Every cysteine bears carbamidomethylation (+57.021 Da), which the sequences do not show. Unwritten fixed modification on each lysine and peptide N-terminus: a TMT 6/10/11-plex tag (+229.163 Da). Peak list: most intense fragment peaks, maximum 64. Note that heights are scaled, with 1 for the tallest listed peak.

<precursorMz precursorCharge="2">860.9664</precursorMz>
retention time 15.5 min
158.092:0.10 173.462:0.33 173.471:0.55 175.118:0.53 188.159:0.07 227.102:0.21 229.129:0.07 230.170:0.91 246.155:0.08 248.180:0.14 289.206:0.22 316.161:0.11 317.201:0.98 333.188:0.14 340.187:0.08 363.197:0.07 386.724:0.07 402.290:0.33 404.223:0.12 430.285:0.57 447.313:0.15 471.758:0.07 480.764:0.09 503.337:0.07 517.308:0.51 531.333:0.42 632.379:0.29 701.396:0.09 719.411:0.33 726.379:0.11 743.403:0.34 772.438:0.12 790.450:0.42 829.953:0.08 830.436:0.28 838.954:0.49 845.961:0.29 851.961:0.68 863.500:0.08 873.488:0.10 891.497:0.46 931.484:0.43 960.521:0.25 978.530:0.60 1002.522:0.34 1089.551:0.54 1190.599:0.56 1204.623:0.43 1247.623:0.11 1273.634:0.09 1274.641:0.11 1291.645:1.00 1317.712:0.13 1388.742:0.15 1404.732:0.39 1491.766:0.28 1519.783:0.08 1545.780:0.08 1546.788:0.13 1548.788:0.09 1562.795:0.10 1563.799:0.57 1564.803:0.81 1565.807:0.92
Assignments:
  175.118 y1
  246.155 y2
  333.188 y3
  404.223 y4
  517.308 y5
  743.403 y7
  830.436 y8
  931.484 y9
  1002.522 y10
  1089.551 y11
  1190.599 y12
  1291.645 y13
  1404.732 y14
  317.201 b1
  430.285 b2
  531.333 b3
  632.379 b4
  719.411 b5
  790.450 b6
  891.497 b7
  978.530 b8
  1204.623 b10
  1317.712 b11
  1388.742 b12
  158.092 y1-17
  229.129 y2-17
  316.161 y3-17
  726.379 y7-17
  363.197 y7-18(2+)
  1273.634 y13-18
  701.396 b5-18
  772.438 b6-18
  873.488 b7-18
  960.521 b8-18
  289.206 a1
  402.290 a2
  503.337 a3
  863.500 a7
  851.961 prec-18(2+)
  227.102 int(PE)
  340.187 int(PEL)
  230.170 whole tag
  1274.641 y13-18+i
Candidate: SITTSATSPELASAR
How sure: 0.99
Runners-up: nothing close
Mods: only the fixed ones | Chemical formula: C69[13C]4H126N19[15N]O27 | Calculated monoisotopic mass: 1719.9206 Da | Backbone bonds with an ion: 13 of 14 | Protein: t-SNARE affecting a late Golgi compartment protein 1 (CTHT_0027930, G0S7F2) | Organism: Chaetomium thermophilum | Precursor neutral mass: 1719.918 Da

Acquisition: The sample was taken from Thermochaetoides thermophila. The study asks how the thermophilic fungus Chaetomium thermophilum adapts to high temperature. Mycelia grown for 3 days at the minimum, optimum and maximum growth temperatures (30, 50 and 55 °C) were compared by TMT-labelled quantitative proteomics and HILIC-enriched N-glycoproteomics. Conditions of this sample: strain: CGMCC 3.17990; material: mycelium; medium: CCM medium; time: 3 days growth; temperature: 30, 50 and 55 °C mixed in one TMT set; fraction: 3. Enzyme: trypsin. The instrument was Q Exactive Plus, and the fragmentation method was HCD.